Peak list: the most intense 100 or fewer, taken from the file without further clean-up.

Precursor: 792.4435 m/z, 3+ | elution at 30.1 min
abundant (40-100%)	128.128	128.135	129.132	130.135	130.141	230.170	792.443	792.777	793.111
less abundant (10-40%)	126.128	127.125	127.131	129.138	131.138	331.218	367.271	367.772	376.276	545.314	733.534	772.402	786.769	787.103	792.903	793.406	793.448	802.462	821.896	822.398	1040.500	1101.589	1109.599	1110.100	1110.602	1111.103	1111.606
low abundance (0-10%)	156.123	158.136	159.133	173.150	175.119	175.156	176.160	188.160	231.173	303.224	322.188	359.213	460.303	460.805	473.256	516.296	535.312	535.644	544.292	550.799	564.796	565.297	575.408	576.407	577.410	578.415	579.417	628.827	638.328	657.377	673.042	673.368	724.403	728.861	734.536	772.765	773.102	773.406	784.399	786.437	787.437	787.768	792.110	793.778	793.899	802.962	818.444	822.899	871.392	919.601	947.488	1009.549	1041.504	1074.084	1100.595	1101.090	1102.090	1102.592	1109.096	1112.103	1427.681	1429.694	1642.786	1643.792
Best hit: (tmt)-ENAIDRAEQAEADK(tmt)K(tmt) (weak); else (tmt)-ENALDRAEQAEADK(tmt)K(tmt) (weak)
These differ only by I and L, which have the same mass.
Observed mass: 2374.309 Da
What each peak is, taking the likeliest candidate:
- reporter, 126.128
- reporter, 127.125
- reporter, 127.131
- reporter, 128.128
- reporter, 128.135
- reporter, 129.132
- reporter, 129.138
- reporter, 130.135
- reporter, 130.141
- reporter, 131.138
- tag ion, 230.170
- tag ion 13C, 231.173
- a1, 331.218
- b1, 359.213
- y2++, 367.271
- y2++ 13C, 367.772
- y1, 376.276
- y4++, 460.303
- y4++ 13C, 460.805
- b2, 473.256
- a3, 516.296
- b3, 544.292
- b8++, 564.796
- b8++ 13C, 565.297
- b9++, 628.827
- b4, 657.377
- y14+++, 673.042
- internal EADK(tmt), 673.368
- b11++, 728.861
- y2, 733.534
- y2 13C, 734.536
- b5, 772.402
- b5 13C, 773.406
- precursor-H2O+++, 786.437
- precursor-NH3+++, 786.769
- precursor-NH3+++ 13C, 787.103
- precursor-NH3+++ 13C2, 787.437
- precursor-NH3+++ 13C3, 787.768
- precursor+++, 792.443
- precursor+++ 13C, 792.777
- precursor+++ 13C2, 793.111
- precursor+++ 13C3, 793.448
- y10++, 802.462
- y10++ 13C, 802.962
- b13++, 821.896
- b13++ 13C, 822.398
- b13++ 13C2, 822.899
- y4, 919.601
- b13, 1642.786
- b13 13C, 1643.792

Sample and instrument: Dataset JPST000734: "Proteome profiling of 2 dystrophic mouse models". Sample source (organism): Mus musculus. The sample: strain: C57BL/6 background; material: tibialis anterior muscle; health: mixed: healthy and Duchenne muscular dystrophy models; time: 80 weeks of age; multiplexed genotypes: wild type, mdx, mdx52 (3 mice each); fraction: IEF fraction 49. Proteins were subjected to digestion with trypsin. Instrument and fragmentation method: Q Exactive, HCD.